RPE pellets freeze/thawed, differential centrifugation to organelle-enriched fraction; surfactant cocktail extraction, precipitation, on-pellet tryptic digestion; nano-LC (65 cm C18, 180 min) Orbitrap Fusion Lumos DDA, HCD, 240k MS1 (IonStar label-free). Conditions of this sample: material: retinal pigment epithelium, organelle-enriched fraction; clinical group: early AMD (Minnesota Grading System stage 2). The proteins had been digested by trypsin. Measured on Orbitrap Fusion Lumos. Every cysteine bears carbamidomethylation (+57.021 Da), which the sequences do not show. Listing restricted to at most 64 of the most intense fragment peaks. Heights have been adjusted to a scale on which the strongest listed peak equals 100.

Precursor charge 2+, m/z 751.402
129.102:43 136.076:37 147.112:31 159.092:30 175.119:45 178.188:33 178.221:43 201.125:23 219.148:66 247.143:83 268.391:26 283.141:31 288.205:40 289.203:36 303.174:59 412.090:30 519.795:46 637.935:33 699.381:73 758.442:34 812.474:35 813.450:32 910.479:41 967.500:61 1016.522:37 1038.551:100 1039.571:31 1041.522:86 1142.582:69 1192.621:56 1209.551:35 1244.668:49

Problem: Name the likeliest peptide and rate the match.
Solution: VFLTGGDLPALDGAR
Confidence in the match: 0.99

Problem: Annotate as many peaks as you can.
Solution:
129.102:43 [none] 136.076:37 [none] 147.112:31 [none] 159.092:30 [none] 175.119:45 [y1] 178.188:33 [none] 178.221:43 [none] 201.125:23 [none] 219.148:66 [a2] 247.143:83 [b2] 268.391:26 [none] 283.141:31 [none] 288.205:40 [none] 289.203:36 [none] 303.174:59 [y3] 412.090:30 [none] 519.795:46 [none] 637.935:33 [none] 699.381:73 [y7] 758.442:34 [none] 812.474:35 [y8] 813.450:32 [none] 910.479:41 [y9-NH3] 967.500:61 [y10-NH3] 1016.522:37 [none] 1038.551:100 [none] 1039.571:31 [none] 1041.522:86 [y11] 1142.582:69 [y12] 1192.621:56 [none] 1209.551:35 [none] 1244.668:49 [none]

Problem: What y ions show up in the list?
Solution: y1, y3, y7, y8, y11 and y12.

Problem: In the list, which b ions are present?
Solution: b2.

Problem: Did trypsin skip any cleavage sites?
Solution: No, none.